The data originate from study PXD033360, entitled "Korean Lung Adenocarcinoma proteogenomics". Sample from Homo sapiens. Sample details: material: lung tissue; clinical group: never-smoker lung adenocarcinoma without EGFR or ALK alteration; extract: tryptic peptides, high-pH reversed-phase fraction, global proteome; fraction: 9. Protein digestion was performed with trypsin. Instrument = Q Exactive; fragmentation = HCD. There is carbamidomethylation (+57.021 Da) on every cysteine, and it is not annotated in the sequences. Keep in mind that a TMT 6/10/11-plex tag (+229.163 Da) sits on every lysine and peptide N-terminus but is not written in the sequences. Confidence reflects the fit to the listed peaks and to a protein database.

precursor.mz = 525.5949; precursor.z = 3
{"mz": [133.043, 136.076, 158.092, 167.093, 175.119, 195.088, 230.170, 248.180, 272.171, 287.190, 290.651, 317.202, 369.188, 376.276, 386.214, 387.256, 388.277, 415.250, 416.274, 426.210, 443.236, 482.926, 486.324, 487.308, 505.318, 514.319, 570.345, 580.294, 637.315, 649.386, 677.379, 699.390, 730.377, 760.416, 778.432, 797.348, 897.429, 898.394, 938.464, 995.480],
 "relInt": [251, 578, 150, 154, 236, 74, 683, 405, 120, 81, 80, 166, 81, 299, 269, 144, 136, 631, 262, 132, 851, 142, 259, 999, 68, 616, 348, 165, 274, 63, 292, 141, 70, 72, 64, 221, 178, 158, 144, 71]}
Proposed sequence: GQVYTCGHGPGGR, probability 99%
Modified residues: only the fixed ones | Elemental formula: C63[13C]4H104N21[15N]O20S | Calculated mass: 1573.7622 Da | Precursor mass error: +0.4 ppm | Share of listed intensity explained: 67% | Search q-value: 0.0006 | Source protein: Inhibitor of Bruton tyrosine kinase (IBTK, Q9P2D0) | Residues: 196-208 | Species: Homo sapiens | Measured neutral mass: 1573.763 Da | Order not shown by the fragments: P10-G12
Ion assignments: Imm-C(cam) = 133.043; Imm-Y = 136.076; y1-17 = 158.092; internal GH-28 = 167.093; y1 = 175.119; internal GH = 195.088; intact tag = 230.170; b1 = 287.190; y6^2+ = 290.651; y4-17 = 369.188; y4 = 386.214; a2 = 387.256; b2 = 415.250; y5-17 = 426.210; y5 = 443.236; a3 = 486.324; b3 = 514.319; y6 = 580.294; y7 = 637.315; a4 = 649.386; b4 = 677.379; b5-18 = 760.416; b5 = 778.432; y8 = 797.348; y9 = 898.394; b6 = 938.464; b7 = 995.480